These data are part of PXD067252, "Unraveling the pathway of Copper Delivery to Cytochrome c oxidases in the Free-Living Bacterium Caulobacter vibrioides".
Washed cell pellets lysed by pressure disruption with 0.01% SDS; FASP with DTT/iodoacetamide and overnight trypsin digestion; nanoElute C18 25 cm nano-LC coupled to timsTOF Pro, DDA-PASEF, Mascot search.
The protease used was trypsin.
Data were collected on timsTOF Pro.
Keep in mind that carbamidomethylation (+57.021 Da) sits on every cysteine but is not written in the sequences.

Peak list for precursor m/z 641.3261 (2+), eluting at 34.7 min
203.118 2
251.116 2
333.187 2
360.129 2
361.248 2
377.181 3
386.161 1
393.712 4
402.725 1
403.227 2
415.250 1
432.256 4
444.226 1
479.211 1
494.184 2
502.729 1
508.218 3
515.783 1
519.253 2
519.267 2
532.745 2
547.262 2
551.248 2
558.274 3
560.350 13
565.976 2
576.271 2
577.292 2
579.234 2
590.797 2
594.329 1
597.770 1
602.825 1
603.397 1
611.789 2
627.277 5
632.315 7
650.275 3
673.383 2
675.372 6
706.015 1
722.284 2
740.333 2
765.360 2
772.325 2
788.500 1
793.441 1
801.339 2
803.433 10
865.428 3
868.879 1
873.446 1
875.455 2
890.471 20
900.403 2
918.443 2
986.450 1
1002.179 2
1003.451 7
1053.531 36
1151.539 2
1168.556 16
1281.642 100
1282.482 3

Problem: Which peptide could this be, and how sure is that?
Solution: IDYSQDKVTGR (99%)

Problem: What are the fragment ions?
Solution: y3+ at 333.187 | y4+ at 432.256 | y5+ at 560.350 | y6+ at 675.372 | y7+ at 803.433 | y8+ at 890.471 | y9+ at 1053.531 | y10+ at 1168.556 | b4+ at 479.211 | y7-NH3++ at 393.712 | y8-NH3+ at 873.446 | y10-NH3+ at 1151.539 | y10-NH3++ at 576.271 | p-H2O++ at 632.315 | p+ at 1281.642 | int. DYSQ at 494.184

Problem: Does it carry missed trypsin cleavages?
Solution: 1, namely after K7.

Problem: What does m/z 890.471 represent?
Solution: Assignment for m/z 890.471: y8+, i.e. the last 8 residues (SQDKVTGR), charge 1+.

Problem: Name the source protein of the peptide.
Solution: Argininosuccinate synthase (argG, B8GXL9), residues 336 to 346.

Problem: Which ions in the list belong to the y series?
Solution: y3, y4, y5, y6, y7, y8, y9 and y10.